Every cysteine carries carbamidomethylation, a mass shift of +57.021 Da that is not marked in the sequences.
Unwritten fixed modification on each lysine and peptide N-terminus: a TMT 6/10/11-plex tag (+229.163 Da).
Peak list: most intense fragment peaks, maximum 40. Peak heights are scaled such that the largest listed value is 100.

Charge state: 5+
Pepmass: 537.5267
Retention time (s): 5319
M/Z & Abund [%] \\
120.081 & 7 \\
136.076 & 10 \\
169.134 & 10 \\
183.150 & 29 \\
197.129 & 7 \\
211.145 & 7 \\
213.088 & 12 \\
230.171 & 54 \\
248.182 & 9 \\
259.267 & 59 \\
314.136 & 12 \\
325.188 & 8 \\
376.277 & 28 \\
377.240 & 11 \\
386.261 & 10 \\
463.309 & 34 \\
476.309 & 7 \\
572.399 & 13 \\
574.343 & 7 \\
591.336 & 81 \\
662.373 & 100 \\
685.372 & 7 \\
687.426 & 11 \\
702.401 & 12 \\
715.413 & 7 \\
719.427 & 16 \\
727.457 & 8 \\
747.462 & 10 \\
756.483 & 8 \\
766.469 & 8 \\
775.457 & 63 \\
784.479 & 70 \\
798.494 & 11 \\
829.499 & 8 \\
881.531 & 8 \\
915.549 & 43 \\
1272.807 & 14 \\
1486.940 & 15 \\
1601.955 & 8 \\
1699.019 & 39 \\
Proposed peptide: FVDALPIPDTLKPVQQSK (99%)
Mods: only the fixed ones
Chemical formula: C116[13C]12H210N25[15N]3O33
Monoisotopic mass: 2682.5929 Da
Precursor error: +1.6 ppm
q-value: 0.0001
Organism: Bacillus subtilis
Precursor neutral mass: 2682.597 Da
Residues the ladder does not order: P6-I7, T10-L11, P13-V14
Peak assignments: 662.373: b4+, 591.336: b3+, 784.479: internal-PDTLK, 775.457: b5+, 230.171: tag ion, 915.549: y6+, 1699.019: y11+, 463.309: y2+, 183.150: internal-LP-CO, 376.277: y1+, 719.427: y4+, 1486.940: y9+, 1272.807: y7+, 572.399: internal-TLK, 213.088: internal-PD, 314.136: internal-PDT, 702.401: y4-NH3+, 377.240: b1+, 687.426: internal-DTLK, 169.134: internal-PV-CO, 747.462: a5+, 881.531: internal-PDTLKP, 325.188: internal-PVQ, 1601.955: y10+, 120.081: Imm-F, 476.309: b2+, 574.343: y3-NH3+, 211.145: internal-LP, 197.129: internal-PV

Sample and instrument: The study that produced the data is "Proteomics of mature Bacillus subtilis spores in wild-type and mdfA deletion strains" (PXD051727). The sample was sourced from Bacillus subtilis PY79. Recorded for this sample: strain: PY79; material: mature spores; extract: high pH reversed-phase peptide fraction; fraction: 6. The proteins were cleaved with trypsin. The instrument used was Orbitrap Fusion.